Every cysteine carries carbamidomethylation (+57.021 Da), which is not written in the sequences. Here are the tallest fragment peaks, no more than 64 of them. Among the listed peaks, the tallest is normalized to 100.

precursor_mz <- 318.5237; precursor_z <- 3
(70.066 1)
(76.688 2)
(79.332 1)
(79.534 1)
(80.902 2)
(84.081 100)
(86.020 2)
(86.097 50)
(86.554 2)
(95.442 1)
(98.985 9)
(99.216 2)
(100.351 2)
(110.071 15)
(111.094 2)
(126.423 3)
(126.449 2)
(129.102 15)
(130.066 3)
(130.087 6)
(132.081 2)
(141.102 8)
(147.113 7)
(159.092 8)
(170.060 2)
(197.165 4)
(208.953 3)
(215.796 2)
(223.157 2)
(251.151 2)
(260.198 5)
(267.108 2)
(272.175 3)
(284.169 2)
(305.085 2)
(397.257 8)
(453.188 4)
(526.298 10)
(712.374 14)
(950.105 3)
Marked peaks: 147.11 y1 +K; 260.20 y2 +I; 397.26 y3 +H; 526.30 y4 +E; 712.37 y5 +W; 129.10 y1-H2O; 130.09 y1-NH3; 453.19 int. WEH; 84.08 immonium K-NH3; 86.10 immonium L/I; 110.07 immonium H; 159.09 immonium W
Candidate peptides:
1) KLWEHIK, probability 0.95
Modified residues: none
Calculated mass: 952.5494 Da
Error: -0.2 ppm
Intensity explained: 78%
Bond coverage: 5 of 6
From protein: DM2 domain-containing protein (SMACR_03646, A0A8S9A098)
Taxon: Sordaria macrospora
Precursor neutral mass: 952.549 Da

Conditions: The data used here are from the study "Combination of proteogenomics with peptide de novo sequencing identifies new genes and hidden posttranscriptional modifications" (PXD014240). The specimen is from Sordaria macrospora. Recorded for this sample: strain: R19027 (wild type); genotype: wild type; genome: PRJNA391581; material: mycelium; time: 7 days; medium: BMM liquid medium; method: trypsin digestion, pH 8. Digestion enzyme: trypsin.